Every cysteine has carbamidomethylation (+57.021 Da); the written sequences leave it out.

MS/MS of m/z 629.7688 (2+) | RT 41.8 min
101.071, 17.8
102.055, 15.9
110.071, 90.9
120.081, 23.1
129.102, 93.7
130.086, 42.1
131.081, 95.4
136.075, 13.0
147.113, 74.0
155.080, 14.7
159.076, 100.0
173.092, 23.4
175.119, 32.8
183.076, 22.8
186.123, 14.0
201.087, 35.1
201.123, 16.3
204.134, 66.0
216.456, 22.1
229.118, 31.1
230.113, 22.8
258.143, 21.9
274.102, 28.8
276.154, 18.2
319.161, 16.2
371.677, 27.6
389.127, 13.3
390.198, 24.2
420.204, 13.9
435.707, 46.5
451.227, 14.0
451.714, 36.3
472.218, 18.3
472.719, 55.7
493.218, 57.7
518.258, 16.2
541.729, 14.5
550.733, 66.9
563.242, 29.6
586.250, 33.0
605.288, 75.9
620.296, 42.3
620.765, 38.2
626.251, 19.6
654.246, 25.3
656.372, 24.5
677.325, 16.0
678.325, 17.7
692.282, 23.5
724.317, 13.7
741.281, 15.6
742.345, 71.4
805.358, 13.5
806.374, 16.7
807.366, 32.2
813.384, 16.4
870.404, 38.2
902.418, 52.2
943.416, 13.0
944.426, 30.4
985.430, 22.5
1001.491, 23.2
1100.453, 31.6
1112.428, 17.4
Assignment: SADDGAHSQNEK (almost certain, 99%)
Elemental formula: C48H75N17O23
Monoisotopic mass: 1257.5222 Da
Mass error: +0.7 ppm
Share of listed intensity explained: 60%
Bonds covered: 11 of 11
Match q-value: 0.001
Taxon: Mus musculus
Order not fixed by the main ion series: none
Peak identities: b2 159.076; a2 131.081; y1-H2O 129.102; imm(H) 110.071; y5 605.288; y1 147.113; y6 742.345; y10^2 550.733; y9^2 493.218; y8^2 435.707; y1-NH3 130.086; parent-H2O^2 620.765; y8 870.404; y11^2 586.250; y10 1100.453; b3 274.102; y6^2 371.677; b7 654.246; y3 390.198; y9 985.430; y2-H2O 258.143; a7 626.251; y2 276.154; imm(Q) 101.071; b11 1112.428; y7 813.384; y4 518.258; imm(E) 102.055; b8 741.281; y10-H2O^2 541.729; b4 389.127

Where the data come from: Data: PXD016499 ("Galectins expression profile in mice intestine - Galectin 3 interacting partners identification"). Taxonomy: Mus musculus. Conditions of this sample: strain: C57BL/6; material: jejunum enterocytes. Proteolytic enzyme: trypsin. Spectra were acquired by HCD fragmentation.